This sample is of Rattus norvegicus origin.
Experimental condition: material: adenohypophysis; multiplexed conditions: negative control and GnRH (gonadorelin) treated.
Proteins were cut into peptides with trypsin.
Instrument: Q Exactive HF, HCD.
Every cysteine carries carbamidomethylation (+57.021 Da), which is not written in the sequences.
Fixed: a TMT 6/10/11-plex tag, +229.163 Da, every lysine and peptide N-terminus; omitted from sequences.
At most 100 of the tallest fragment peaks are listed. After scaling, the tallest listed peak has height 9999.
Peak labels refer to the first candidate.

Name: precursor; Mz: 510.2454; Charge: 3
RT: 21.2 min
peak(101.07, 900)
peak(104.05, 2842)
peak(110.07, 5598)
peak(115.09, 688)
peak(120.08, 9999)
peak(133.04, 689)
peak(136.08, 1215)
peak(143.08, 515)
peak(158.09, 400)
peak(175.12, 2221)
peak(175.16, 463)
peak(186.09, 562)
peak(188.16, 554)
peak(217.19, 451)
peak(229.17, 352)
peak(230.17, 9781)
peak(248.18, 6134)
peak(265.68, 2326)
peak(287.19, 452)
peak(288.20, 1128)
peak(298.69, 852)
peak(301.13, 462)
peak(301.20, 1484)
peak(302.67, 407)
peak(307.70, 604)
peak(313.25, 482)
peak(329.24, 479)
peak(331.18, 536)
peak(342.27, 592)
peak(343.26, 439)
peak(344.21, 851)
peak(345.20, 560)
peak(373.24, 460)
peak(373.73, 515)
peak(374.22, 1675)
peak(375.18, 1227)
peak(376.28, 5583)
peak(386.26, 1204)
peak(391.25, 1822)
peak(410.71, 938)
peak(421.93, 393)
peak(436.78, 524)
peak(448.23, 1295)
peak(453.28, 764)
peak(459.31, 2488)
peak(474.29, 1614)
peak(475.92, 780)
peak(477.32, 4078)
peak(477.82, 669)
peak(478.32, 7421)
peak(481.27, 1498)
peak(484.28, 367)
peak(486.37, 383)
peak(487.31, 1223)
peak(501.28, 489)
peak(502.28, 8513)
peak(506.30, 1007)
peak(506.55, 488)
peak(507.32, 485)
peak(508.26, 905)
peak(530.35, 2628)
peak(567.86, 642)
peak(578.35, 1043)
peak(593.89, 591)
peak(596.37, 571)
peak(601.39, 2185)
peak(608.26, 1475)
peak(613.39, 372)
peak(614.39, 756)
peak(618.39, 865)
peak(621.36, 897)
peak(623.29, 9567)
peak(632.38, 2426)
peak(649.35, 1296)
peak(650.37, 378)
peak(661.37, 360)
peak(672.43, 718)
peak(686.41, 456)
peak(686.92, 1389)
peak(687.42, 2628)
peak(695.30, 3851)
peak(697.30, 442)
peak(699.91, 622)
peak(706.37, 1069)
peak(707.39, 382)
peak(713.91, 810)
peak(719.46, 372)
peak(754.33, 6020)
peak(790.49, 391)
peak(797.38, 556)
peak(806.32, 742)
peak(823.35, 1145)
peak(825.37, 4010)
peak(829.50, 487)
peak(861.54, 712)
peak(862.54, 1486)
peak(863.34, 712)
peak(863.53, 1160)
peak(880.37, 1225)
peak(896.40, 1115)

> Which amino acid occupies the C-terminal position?
Arginine (R)

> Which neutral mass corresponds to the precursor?
By the relation M = (m/z − 1.00728) × 3, M is 1527.714 Da.

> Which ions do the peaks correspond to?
{"imm(Q)": 101.07, "imm(F)": 120.08, "imm(C(cam))": 133.04, "y1-NH3+": 158.09, "y1+": 175.12, "cleaved tag": 230.17, "b1+": 287.19, "y2+": 288.20, "b2+": 374.22, "y3+": 448.23, "a3+": 474.29, "b3-H2O+": 484.28, "b3+": 502.28, "y4+": 608.26, "a4+": 621.36, "b4+": 649.35, "y5+": 695.30, "b5+": 706.37, "y6-NH3+": 806.32, "y6+": 823.35, "y7+": 880.37}

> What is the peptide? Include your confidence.
GSQFGQSCCLR
Conf.: 99%